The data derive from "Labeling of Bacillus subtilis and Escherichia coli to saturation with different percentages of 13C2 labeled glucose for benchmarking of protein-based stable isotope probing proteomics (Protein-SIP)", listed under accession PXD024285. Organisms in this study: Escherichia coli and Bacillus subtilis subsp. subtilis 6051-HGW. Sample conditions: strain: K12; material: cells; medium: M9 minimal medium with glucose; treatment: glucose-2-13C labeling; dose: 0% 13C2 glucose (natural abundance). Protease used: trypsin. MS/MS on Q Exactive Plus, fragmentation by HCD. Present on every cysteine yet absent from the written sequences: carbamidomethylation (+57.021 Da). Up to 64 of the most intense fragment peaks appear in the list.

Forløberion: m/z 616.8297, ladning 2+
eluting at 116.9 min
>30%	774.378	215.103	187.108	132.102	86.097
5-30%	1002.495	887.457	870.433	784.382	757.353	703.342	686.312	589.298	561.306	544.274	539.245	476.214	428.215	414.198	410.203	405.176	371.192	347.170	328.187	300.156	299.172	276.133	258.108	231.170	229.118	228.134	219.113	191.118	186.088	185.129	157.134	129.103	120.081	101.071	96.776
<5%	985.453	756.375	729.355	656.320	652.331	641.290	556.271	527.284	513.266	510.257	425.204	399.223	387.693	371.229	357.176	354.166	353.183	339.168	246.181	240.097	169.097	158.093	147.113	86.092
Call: AFQELNAIDVL 99%
Formula: C56H89N13O18
Precursor error: -0.0 ppm
Intensity explained: 87%
Bond coverage: 9 of 10
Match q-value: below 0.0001
Residues the ladder does not order: A1-F2
Marked peaks: immonium L/I (86.097); int(DV-CO) (187.108); y1+ (132.102); b7+ (774.378); int(DV) (215.103); b4+ (476.214); y2+ (231.170); a2+ (191.118); immonium F (120.081); b7-NH3+ (757.353); immonium Q (101.071); int(NAID) (414.198); int(QE) (258.108); int(ID) (229.118); b5+ (589.298); b2+ (219.113); b3+ (347.170); int(AID) (300.156); int(LNA) (299.172); b6+ (703.342); int(QEL) (371.192); b6-NH3+ (686.312); a5+ (561.306); int(FQ) (276.133); b8+ (887.457); int(NA) (186.088); int(FQE) (405.176); y3-H2O+ (328.187); int(ELNA) (428.215); b9+ (1002.495); int(LN) (228.134); int(AI) (185.129); int(AI-CO) (157.134); b8-NH3+ (870.433); int(ELN-H2O) (339.168); int(AIDV) (399.223); int(QE-H2O) (240.097); int(QEL-H2O) (353.183); b7-H2O+ (756.375); int(ELN) (357.176); int(NA-CO) (158.093)